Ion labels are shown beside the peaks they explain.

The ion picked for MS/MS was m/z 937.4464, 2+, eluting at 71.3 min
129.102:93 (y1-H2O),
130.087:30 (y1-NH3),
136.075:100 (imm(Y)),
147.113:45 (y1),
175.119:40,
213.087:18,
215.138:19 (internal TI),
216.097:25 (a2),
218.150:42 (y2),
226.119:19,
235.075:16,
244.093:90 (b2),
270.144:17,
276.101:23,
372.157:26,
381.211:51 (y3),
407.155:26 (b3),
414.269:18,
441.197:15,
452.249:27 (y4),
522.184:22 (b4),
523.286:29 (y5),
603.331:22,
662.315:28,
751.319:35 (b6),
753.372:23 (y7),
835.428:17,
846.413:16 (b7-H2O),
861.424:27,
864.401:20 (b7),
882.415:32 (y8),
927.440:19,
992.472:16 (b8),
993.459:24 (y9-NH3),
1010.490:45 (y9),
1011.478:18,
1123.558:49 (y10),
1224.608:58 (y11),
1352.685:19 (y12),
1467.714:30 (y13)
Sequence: NEYDKTIQETEAAYAK
Confidence in the match: confident
Also possible: n/a
Precursor error: +2.2 ppm
Explained intensity: 75%
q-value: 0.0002
Protein: Deflagellation inducible protein (PANT1444_LOCUS4791, A0A7S0HB52)
Observed mass: 1872.878 Da
Residues whose order the peaks leave open: N1-E2, T10-E11

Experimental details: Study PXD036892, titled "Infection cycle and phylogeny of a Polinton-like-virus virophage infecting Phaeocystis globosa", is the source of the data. Recorded for this sample: method: Q Exactive HF. The protease here was trypsin. Fragmentation was done with HCD.